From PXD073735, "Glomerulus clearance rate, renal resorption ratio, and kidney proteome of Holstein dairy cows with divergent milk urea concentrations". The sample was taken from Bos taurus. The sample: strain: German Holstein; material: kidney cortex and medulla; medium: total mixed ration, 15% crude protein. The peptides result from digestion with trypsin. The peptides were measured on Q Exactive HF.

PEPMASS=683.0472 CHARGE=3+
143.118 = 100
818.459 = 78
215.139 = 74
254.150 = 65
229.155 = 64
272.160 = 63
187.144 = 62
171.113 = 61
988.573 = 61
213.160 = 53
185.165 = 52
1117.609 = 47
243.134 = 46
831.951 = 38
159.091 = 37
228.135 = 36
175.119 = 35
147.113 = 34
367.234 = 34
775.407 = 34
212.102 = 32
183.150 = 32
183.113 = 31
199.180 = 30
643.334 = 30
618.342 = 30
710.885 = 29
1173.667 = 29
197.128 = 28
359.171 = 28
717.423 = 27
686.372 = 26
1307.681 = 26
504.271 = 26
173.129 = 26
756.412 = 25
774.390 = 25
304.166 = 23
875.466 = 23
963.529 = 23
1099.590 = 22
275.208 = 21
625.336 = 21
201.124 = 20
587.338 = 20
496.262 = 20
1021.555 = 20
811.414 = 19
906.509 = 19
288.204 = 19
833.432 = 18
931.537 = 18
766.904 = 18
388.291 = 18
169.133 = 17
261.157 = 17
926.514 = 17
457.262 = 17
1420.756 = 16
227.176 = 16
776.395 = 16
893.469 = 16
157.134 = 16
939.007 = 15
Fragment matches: y(1) +K at 147.11, y(2) +K at 275.21, y(3) +I at 388.29, y(5) +DD at 618.34, y(6) +V at 717.42, y(7) +T at 818.46, y(8) +L at 931.54, y(9) +G at 988.57, y(10) +E at 1117.61, y(11) +W[Trp->Kynurenin] at 1307.68, y(12) +L at 1420.76, y(12)++ at 710.89, y(13)++ +E at 775.41, y(14)++ +I at 831.95, y(16)++ +TL at 939.01, b(2) +GL at 171.11, b(3) +T at 272.16, y(10)-H2O at 1099.59, y(13)-NH3++ at 766.90, b(3)-H2O at 254.15, b(4)-H2O at 367.23, a(2) at 143.12, internal TV-CO at 173.13, internal TV-H2O at 183.11, internal LT-CO at 187.14, internal LT-H2O at 197.13, internal LI-CO at 199.18, internal TV at 201.12, internal LT at 215.14, internal LI at 227.18, internal IE at 243.13, internal LW[Trp->Kynurenin] at 304.17, internal TLIE at 457.26, immonium W at 159.09
Top hit: GLTLIELW[Trp->Kynurenin]EGLTVDDIKK
Chance of being right: 0.90
Mods: oxidation to kynurenine on W8
Molecular formula: C93H155N21O30
Calculated mass: 2046.1249 Da
Share of listed intensity explained: 61%
Bond coverage: 15 of 17
Species: Bos taurus
Precursor neutral mass: 2046.120 Da